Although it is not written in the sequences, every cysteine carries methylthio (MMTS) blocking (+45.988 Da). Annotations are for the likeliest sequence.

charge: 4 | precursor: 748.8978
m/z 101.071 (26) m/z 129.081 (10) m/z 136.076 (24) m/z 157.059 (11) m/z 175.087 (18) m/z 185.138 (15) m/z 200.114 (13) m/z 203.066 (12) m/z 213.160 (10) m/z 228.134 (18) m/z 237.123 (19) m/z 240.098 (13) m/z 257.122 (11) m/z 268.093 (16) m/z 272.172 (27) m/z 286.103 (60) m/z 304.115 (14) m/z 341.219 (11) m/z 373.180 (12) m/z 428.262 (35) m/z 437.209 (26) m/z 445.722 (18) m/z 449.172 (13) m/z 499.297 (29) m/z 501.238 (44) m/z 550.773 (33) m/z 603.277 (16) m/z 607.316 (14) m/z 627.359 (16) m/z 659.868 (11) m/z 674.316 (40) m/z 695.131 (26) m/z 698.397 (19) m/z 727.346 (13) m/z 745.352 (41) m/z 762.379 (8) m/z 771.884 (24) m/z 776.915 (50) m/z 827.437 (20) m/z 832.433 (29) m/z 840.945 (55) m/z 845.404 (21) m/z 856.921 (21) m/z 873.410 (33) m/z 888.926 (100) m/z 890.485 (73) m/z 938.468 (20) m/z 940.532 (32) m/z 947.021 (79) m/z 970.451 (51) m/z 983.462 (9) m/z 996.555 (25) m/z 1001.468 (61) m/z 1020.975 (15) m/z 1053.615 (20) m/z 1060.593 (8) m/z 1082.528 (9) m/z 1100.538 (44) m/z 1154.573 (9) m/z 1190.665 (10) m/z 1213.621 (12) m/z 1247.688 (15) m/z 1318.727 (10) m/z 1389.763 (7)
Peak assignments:
| m/z | ion |
|---|---|
| 272.17 | y2 +PR |
| 428.26 | y4 +GV |
| 499.30 | y5 +A |
| 627.36 | y6 +Q |
| 698.40 | y7 +A |
| 827.44 | y8 +E |
| 1053.62 | y10 +IL |
| 1190.67 | y11 +H |
| 1247.69 | y12 +G |
| 1318.73 | y13 +A |
| 659.87 | y13^2 |
| 1389.76 | y14 +A |
| 776.92 | y15^2 +Y |
| 840.95 | y16^2 +Q |
| 890.49 | y17^2 +V |
| 947.02 | y18^2 +I |
| 996.56 | y19^2 +V |
| 1060.59 | y20^2 +Q |
| 603.28 | b5 |
| 674.32 | b6 +A |
| 745.35 | b7 +A |
| 873.41 | b8 +Q |
| 1001.47 | b9 +Q |
| 1100.54 | b10 +V |
| 1213.62 | b11 +I |
| 832.43 | y16-NH3^2 |
| 727.35 | b7-H2O |
| 983.46 | b9-H2O |
| 1082.53 | b10-H2O |
| 213.16 | internal VI |
| 228.13 | internal QV |
| 257.12 | internal QQ |
| 341.22 | internal QVI |
| 101.07 | imm. Q |
| 136.08 | imm. Y |
Possible identities:
1) TPQFEAAQQVIVQYAAGHILEAQAGVPR	likely
2) PTQFEAAQQVIVQYAAGHILEAQAGVPR	long shot
Two adjacent residues could be the other way round.

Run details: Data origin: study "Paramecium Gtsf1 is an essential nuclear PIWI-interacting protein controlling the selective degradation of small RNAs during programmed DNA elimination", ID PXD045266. Source organism: Paramecium triaurelia. Conditions of this sample: strain: 51; material: whole cells; time: about 1.5 h before onset of autogamy; extract: anti-FLAG immunoprecipitation. Digestion was done with trypsin. The mass spectrometer used for acquisition was LTQ Orbitrap Elite.